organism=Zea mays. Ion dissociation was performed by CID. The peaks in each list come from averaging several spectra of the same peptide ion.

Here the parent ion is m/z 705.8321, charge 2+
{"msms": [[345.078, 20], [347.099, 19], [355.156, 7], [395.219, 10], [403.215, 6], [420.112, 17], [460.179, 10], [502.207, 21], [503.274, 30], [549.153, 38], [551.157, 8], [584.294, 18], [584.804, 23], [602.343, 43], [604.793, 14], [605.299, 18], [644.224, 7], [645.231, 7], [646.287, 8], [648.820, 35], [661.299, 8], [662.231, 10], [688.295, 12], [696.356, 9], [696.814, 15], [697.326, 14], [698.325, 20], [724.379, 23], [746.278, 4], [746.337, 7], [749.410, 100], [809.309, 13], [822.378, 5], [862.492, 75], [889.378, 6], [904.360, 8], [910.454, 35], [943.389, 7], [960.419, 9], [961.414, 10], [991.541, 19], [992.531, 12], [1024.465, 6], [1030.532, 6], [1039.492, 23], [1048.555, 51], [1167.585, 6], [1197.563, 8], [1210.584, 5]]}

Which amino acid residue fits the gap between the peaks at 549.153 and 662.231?
The gap amounts to 113.078; the matching residue is leucine or isoleucine (L/I) at residue mass 113.084.

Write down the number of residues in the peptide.
12 residues.

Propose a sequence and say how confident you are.
DSC[Carbamidomethyl]GEIFVDLQK [99%]

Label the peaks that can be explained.
ion	m/z
b3-H2O+	345.078
C[Carbamidomethyl]GE internal	347.099
b4+	420.112
C[Carbamidomethyl]GEI internal	460.179
y4+	503.274
b5+	549.153
y5+	602.343
y10++	604.793
y10++ iso1	605.299
b6-H2O+	644.224
b6+	662.231
precursor-H2O++	696.814
precursor-H2O++ iso1	697.326
y6+	749.410
b7+	809.309
y7+	862.492
y8+	991.541
y8+ iso1	992.531
y9-H2O+	1030.532
y9+	1048.555

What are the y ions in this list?
y4, y5, y6, y7, y8, y9 and y10.